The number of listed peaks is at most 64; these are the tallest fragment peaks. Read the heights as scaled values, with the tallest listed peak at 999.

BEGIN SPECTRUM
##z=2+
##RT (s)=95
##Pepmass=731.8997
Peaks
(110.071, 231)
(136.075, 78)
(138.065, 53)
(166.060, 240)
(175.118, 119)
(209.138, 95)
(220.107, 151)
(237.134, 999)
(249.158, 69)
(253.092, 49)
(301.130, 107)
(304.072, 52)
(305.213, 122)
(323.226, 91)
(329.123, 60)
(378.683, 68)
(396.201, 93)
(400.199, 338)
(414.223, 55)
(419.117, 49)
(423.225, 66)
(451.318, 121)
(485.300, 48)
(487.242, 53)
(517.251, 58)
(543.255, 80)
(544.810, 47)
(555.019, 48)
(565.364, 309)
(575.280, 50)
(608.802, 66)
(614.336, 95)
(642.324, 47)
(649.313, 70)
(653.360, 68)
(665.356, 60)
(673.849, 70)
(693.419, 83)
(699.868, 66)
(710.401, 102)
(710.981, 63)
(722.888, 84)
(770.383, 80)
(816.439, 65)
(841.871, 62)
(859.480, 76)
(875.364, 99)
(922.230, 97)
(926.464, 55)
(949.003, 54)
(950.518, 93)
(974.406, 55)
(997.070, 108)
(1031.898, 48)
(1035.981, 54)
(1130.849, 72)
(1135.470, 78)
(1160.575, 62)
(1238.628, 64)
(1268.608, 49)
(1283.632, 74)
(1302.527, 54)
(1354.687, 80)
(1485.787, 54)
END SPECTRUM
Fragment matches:
451.318	y1+
565.364	y2+
693.419	y3+
950.518	y5+
237.134	b2+
400.199	b3+
642.324	b5+
770.383	b6+
673.849	y8-NH3++
209.138	a2+
722.888	precursor-H2O++
301.130	int(HY)
543.255	int(HYLE)
110.071	immonium H
136.075	immonium Y
305.213	tag ion
Assignment: VHYLEQQNK(tmtpro), probability 99%
Modified residues: a TMTpro tag on K9 | Formula: C59[13C]7H104N16[15N]2O19 | Theoretical neutral mass: 1461.7901 Da | Precursor mass error: -3.6 ppm | Explained intensity: 46% | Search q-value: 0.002 | Protein: Neurofilament medium polypeptide (NEFM, P07197) | Residues: 119-127 | Order not fixed by the main ion series: V1-H2

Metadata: The sample was taken from Homo sapiens. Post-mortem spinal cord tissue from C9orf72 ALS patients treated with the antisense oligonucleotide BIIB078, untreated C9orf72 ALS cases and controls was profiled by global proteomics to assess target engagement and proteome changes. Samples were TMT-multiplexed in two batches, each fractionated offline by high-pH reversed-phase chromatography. The sample: run type: fraction series; material: spinal cord tissue; extract: high-pH reversed-phase peptide fraction; fraction: 56. The protein sample was treated with trypsin for digestion. MS2 spectra: HCD, acquired on Orbitrap Astral.